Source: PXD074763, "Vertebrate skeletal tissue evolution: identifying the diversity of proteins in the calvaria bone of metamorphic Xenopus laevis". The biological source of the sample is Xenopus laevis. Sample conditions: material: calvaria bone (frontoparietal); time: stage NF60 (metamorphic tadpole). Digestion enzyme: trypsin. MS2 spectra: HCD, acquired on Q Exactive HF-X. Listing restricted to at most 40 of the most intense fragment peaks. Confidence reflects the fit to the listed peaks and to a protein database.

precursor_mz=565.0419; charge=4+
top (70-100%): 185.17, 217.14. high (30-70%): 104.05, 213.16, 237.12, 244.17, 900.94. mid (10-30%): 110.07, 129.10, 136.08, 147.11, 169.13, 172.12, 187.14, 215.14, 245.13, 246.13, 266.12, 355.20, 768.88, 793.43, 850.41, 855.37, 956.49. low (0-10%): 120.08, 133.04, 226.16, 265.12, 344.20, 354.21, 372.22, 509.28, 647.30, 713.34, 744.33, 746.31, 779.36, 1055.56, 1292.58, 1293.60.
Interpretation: VLMLTYTQDHVYGNIHQPK
Estimated confidence: 0.99
Alternative assignments: n/a
Theoretical neutral mass: 2256.1361 Da
Protein match: Matrix metalloproteinase-18-like (LOC108699276, A0A1L8FB35)
Taxon: Xenopus laevis
What each peak is:
a2 185.17
internal LM-CO 217.14
b2 213.16
y2 244.17
immonium M 104.05
y15 2+ 900.94
internal TY-CO 237.12
y8 956.49
immonium Y 136.08
y13 2+ 768.88
immonium H 110.07
internal LM 245.13
y14 2+ 850.41
y1-H2O 129.10
internal LT-CO 187.14
y7 793.43
internal HQ 266.12
internal LT 215.14
y3-NH3 355.20
y1 147.11
y4 509.28
internal TY 265.12
y9 1055.56
y3-H2O 354.21
y3 372.22
b3 344.20
y2-H2O 226.16